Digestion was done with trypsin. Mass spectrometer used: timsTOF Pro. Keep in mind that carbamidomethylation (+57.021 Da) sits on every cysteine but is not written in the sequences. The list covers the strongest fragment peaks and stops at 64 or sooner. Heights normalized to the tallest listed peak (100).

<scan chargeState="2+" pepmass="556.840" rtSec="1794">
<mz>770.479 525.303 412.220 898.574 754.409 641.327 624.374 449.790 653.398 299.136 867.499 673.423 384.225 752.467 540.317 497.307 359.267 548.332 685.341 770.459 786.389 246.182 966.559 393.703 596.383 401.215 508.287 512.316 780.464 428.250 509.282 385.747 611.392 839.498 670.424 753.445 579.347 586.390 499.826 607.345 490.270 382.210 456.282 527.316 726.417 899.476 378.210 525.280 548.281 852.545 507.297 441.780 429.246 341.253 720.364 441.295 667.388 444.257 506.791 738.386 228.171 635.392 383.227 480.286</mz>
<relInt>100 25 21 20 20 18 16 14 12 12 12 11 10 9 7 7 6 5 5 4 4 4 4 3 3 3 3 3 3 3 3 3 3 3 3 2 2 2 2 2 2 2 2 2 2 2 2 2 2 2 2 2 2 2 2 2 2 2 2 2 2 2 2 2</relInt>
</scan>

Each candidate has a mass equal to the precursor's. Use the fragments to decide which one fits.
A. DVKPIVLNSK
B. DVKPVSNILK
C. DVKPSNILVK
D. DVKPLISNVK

The answer is DVKPSNILVK, option C. Matched b and y ions stand at 6 for A, 6 for B, 12 for C and 9 for D.

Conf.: 0.99
What each peak is:
- 228.17: y2-H2O
- 246.18: y2
- 299.14: internal PSN
- 341.25: y3-H2O
- 359.27: y3
- 385.75: y7++
- 412.22: internal PSNI
- 428.25: internal SNIL
- 449.79: y8++
- 509.28: b5-H2O
- 525.30: internal PSNIL
- 548.33: precursor-NH3++
- 586.39: y5
- 624.37: internal PSNILV
- 641.33: b6
- 673.42: y6
- 726.42: a7
- 752.47: y7-H2O
- 753.45: y7-NH3
- 754.41: b7
- 770.48: y7
- 839.50: a8
- 867.50: b8
- 898.57: y8
- 966.56: b9